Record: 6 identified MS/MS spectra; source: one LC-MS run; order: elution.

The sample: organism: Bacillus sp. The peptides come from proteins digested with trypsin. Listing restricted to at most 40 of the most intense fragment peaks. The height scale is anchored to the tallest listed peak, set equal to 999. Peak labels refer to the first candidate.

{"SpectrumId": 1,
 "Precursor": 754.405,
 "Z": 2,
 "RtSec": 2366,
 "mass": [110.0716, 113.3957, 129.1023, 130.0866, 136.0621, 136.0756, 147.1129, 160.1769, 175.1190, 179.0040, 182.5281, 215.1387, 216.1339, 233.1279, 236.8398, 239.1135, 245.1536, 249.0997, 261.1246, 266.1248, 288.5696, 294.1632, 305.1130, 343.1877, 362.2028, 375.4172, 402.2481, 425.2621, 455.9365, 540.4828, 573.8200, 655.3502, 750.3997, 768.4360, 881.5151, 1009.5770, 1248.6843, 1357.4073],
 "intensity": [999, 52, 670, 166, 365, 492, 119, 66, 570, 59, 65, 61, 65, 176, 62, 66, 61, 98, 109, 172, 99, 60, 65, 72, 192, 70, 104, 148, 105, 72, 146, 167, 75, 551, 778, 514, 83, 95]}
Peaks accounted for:
110.07,immonium H
136.08,immonium Y
175.12,y(1)
215.14,internal IT
233.13,a(2)
239.11,internal TH
261.12,b(2)
266.12,internal HQ
425.26,y(3)
573.82,y(9)(2+)
655.35,y(5)
768.44,y(6)
881.52,y(7)
1009.58,y(8)
Rank 1: YPTHQIITELHR
ID confidence: 0.99

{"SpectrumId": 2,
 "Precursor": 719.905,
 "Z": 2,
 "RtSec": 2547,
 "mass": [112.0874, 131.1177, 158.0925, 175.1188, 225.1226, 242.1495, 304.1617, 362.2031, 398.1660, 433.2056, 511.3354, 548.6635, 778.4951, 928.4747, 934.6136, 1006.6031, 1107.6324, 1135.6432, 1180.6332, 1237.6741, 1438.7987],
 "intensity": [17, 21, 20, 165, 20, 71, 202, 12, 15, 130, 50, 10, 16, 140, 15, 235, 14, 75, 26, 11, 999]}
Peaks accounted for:
112.09,immonium R-17
158.09,y(1)-17
175.12,y(1)
225.12,b(2)-17
242.15,b(2)
304.16,y(2)
433.21,y(3)
511.34,b(4)
778.50,b(7)
928.47,y(8)
1006.60,b(9)
1135.64,b(10)
1180.63,y(10)-17
1438.80,precursor
Rank 1: IQLRPVAIDEER
ID confidence: 0.99

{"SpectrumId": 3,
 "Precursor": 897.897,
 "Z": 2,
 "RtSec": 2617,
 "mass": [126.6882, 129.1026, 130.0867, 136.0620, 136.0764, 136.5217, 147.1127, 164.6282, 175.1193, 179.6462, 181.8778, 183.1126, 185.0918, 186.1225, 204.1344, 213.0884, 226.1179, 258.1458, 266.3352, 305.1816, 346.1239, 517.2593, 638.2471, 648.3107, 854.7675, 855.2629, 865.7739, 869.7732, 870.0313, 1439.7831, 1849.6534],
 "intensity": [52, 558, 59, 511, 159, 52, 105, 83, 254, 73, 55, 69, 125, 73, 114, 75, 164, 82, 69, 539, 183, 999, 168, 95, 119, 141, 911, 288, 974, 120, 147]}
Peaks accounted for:
129.10,y(1)-18
130.09,y(1)-17
147.11,y(1)
183.11,b(2)-18
186.12,y(2)-18
204.13,y(2)
305.18,y(3)
346.12,internal TED
517.26,y(5)
Rank 1: VTTEDPQNDFMPDTGK
ID confidence: 0.90

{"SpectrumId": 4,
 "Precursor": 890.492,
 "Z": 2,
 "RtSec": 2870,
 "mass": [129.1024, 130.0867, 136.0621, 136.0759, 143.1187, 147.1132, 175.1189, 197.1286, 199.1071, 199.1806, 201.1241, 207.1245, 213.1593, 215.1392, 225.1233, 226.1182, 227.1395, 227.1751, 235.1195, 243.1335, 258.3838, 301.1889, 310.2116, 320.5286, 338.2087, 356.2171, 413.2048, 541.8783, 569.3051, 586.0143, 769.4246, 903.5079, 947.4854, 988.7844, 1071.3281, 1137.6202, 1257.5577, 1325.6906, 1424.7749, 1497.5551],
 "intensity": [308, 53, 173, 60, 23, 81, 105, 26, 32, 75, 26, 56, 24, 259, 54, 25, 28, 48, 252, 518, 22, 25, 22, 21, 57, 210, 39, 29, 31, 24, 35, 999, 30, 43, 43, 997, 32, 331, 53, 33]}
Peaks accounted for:
175.12,y(1)
199.11,internal TP
199.18,internal II-28
207.12,internal PH-28
213.16,internal IV
215.14,a(2)
225.12,b(2)-18
227.18,internal II
235.12,internal PH
243.13,b(2)
338.21,b(3)-18
356.22,b(3)
569.31,y(11)(2+)
769.42,y(15)(2+)
903.51,y(9)
1137.62,y(11)
1325.69,y(13)
1424.77,y(14)
Rank 1: EIIVSTPHPTAAFVAAR
ID confidence: 0.90

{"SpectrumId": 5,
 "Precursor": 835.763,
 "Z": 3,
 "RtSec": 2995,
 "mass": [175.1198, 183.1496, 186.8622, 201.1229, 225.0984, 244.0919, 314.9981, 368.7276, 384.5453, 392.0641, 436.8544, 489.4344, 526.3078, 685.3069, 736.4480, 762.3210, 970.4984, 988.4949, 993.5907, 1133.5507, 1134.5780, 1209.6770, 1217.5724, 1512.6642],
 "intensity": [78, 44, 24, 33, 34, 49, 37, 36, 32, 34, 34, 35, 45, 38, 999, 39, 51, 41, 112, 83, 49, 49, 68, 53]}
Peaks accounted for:
175.12,y(1)
201.12,internal TV
244.09,internal GAD
368.73,y(6)(2+)
526.31,y(4)
736.45,y(6)
970.50,b(10)
993.59,y(9)
1133.55,b(11)
1209.68,y(11)
Rank 1: LGGADIARSEYYSEGTVPLHTLR
ID confidence: 0.90

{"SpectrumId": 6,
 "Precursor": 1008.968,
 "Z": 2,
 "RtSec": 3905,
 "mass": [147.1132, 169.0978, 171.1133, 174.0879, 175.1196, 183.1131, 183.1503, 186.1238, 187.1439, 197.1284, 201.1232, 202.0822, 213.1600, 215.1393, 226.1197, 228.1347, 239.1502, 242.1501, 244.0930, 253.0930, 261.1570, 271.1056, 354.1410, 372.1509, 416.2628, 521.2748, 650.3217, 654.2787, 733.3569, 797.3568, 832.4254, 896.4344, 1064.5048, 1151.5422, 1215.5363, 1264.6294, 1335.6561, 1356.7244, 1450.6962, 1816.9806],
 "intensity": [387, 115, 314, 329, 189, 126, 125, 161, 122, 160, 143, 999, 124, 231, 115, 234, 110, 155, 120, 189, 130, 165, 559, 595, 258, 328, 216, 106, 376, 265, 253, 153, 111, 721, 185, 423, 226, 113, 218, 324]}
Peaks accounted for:
147.11,y(1)
174.09,a(2)
202.08,b(2)
271.11,b(3)-18
372.15,b(4)-18
521.27,y(5)
650.32,y(6)
733.36,y(7)-64
797.36,y(7)
832.43,y(8)-64
896.43,y(8)
1151.54,y(11)-64
1215.54,y(11)
1264.63,y(12)-64
1450.70,y(14)-64
Rank 1: NSSTIDALSTMVM[Oxidation]EGSMVK
ID confidence: 0.90